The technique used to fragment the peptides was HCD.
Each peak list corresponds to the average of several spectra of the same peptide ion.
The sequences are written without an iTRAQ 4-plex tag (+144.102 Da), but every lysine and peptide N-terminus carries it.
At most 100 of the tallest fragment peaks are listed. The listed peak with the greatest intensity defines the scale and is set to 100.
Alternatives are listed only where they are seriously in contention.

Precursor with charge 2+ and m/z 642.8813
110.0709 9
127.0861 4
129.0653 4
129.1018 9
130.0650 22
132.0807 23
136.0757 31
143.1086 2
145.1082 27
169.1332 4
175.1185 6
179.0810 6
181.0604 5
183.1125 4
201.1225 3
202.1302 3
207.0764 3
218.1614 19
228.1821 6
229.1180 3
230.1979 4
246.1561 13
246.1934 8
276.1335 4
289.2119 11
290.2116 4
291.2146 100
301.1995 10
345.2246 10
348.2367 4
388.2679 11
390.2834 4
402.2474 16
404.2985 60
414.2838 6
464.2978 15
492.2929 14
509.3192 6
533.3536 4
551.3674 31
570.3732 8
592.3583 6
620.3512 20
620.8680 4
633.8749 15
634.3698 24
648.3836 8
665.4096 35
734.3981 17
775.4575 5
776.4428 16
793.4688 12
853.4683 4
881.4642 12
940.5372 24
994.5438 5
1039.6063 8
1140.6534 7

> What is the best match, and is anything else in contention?
TVFQNFLK
Certainty: 99%

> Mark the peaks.
* 145.1082 = tag ion
* 218.1614 = a1
* 246.1561 = b1
* 276.1335 = int(FQ)
* 291.2146 = y1
* 345.2246 = b2
* 404.2985 = y2
* 464.2978 = a3
* 492.2929 = b3
* 533.3536 = y3-H2O
* 551.3674 = y3
* 592.3583 = a4
* 620.3512 = b4
* 633.8749 = parent-H2O²⁺
* 634.3698 = parent-NH3²⁺
* 648.3836 = y4-NH3
* 665.4096 = y4
* 734.3981 = b5
* 776.4428 = y5-NH3
* 793.4688 = y5
* 853.4683 = a6
* 881.4642 = b6
* 940.5372 = y6
* 994.5438 = b7
* 1039.6063 = y7

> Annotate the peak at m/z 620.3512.
m/z 620.3512 is b4: the first 4 residues (TVFQ), charge 1+.

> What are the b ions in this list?
b1, b2, b3, b4, b5, b6 and b7.

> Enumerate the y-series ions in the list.
y1, y2, y3, y4, y5, y6 and y7.